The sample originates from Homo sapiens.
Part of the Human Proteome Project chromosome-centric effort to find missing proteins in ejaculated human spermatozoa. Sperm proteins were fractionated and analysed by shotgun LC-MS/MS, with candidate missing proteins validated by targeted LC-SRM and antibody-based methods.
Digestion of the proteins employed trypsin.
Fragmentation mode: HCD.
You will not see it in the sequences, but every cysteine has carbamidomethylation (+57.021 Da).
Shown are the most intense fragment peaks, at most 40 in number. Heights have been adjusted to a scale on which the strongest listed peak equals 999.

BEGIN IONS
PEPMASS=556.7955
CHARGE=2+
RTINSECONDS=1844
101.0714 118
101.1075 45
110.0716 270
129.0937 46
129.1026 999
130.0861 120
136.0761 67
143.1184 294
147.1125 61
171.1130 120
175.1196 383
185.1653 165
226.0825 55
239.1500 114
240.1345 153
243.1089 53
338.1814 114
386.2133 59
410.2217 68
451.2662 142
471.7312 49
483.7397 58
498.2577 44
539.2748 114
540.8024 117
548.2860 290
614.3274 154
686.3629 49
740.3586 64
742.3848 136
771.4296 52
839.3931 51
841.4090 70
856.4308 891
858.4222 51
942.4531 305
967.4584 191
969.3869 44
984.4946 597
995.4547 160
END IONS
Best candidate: KQNQYIYR
Est. probability: 99%
Modifications: none | Monoisotopic mass: 1111.5774 Da | Explained intensity: 50% | Bonds covered: 7 of 7 | Protein match: Nuclear pore membrane glycoprotein 210-like (NUP210L, Q5VU65) | Measured neutral mass: 1111.576 Da | Order not shown by the fragments: none
Labelled peaks: Imm-Q 101.0714, a1 101.1075, Imm-Y 136.0761, y1 175.1196, b2-H2O 239.1500, b2-NH3 240.1345, int(QN) 243.1089, y2 338.1814, y3 451.2662, precursor-NH3^2 548.2860, y4 614.3274, y5 742.3848, y6-NH3 839.3931, y6 856.4308, y7-NH3 967.4584, y7 984.4946